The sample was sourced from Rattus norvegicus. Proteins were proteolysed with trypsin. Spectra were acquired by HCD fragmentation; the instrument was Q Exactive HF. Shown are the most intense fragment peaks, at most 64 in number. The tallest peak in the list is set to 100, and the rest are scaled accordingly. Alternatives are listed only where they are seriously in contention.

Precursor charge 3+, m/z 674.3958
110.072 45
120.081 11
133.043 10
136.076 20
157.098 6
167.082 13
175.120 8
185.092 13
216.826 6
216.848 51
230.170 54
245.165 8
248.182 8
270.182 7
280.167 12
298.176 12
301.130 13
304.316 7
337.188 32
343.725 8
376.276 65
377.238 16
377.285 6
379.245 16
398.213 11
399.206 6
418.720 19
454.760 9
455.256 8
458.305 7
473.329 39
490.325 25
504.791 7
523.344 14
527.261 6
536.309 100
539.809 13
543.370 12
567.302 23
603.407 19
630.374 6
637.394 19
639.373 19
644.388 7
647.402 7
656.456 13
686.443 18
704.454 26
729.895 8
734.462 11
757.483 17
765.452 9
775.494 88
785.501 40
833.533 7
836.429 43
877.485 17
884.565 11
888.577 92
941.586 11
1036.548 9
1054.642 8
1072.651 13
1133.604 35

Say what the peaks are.
y1 376.276 | y2 536.309 | y3 2+ 337.188 | y4 836.429 | y4 2+ 418.720 | y6 1036.548 | y7 1133.604 | y7 2+ 567.302 | b1 377.238 | b2 490.325 | b3 603.407 | b4 704.454 | b5 775.494 | b6 888.577 | b8 1072.651 | b4-H2O 686.443 | b5-H2O 757.483 | b8-H2O 1054.642 | PS-CO internal 157.098 | PS-H2O internal 167.082 | PS internal 185.092 | LPS-H2O internal 280.167 | LPS internal 298.176 | YH internal 301.130 | Imm-H 110.072 | Imm-F 120.081 | Imm-C(cam) 133.043 | Imm-Y 136.076 | intact tag 230.170

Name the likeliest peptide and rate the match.
1. [TMT6plex]-FIITALPSIYHC[Carbamidomethyl]K[TMT6plex], probability 99%

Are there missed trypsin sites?
No missed cleavages.